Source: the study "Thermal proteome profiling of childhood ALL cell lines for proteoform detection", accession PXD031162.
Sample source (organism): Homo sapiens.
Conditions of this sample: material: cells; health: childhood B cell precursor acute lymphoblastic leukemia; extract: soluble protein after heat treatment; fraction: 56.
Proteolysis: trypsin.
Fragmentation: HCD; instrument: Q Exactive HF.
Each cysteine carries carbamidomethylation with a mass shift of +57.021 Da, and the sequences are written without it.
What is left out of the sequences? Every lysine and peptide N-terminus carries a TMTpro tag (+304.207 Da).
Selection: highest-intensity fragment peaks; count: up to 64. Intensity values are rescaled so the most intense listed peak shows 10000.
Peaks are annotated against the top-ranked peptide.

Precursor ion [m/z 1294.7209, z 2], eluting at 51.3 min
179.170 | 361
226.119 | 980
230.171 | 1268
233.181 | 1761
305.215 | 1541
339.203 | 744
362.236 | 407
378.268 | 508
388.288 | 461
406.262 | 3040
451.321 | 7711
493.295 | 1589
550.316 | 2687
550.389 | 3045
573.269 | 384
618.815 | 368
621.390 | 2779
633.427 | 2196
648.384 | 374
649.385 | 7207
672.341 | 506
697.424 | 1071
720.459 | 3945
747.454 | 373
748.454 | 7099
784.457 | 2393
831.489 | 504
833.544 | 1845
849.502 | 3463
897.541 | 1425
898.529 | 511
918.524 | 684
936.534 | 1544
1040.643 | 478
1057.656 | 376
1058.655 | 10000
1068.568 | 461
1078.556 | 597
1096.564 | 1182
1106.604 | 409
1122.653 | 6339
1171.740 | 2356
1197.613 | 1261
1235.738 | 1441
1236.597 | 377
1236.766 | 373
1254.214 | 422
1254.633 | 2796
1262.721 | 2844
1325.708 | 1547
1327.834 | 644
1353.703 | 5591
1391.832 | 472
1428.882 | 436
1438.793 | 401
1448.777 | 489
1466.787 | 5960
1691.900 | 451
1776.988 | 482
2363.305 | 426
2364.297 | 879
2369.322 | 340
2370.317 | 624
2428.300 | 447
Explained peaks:
* 451.321 = y1
* 550.389 = y2
* 697.424 = y3
* 784.457 = y4
* 897.541 = y5
* 1122.653 = y7
* 1235.738 = y8
* 1391.832 = y10
* 406.262 = b1
* 493.295 = b2
* 550.316 = b3
* 649.385 = b4
* 748.454 = b5
* 849.502 = b6
* 936.534 = b7
* 1096.564 = b8
* 1197.613 = b9
* 1254.633 = b10
* 1353.703 = b11
* 1466.787 = b12
* 1691.900 = b14
* 633.427 = y3-CH4SO
* 833.544 = y5-CH4SO
* 1058.655 = y7-CH4SO
* 1171.740 = y8-CH4SO
* 1327.834 = y10-CH4SO
* 1428.882 = y11-CH4SO
* 1776.988 = y14-CH4SO
* 831.489 = b6-H2O
* 918.524 = b7-H2O
* 1078.556 = b8-H2O
* 1448.777 = b12-H2O
* 378.268 = a1
* 621.390 = a4
* 720.459 = a5
* 1068.568 = a8
* 1325.708 = a11
* 1438.793 = a12
* 1262.721 = parent-CH4SO^2
* 226.119 = internal PQ
* 339.203 = internal LPQ
* 573.269 = internal PQLSM[Oxidation]
* 672.341 = internal PQLSM[Oxidation]V
* 305.215 = cleaved tag
Putative peptide: TSGVVTSCTGVLPQLSM[Oxidation]VK (confident)
Modifications: oxidation on M17 | Intensity explained: 90% | Bond coverage: 17 of 18 | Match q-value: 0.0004 | Protein: DNA replication licensing factor MCM2 (MCM2, P49736) | Residues: 308-326 | Organism: Homo sapiens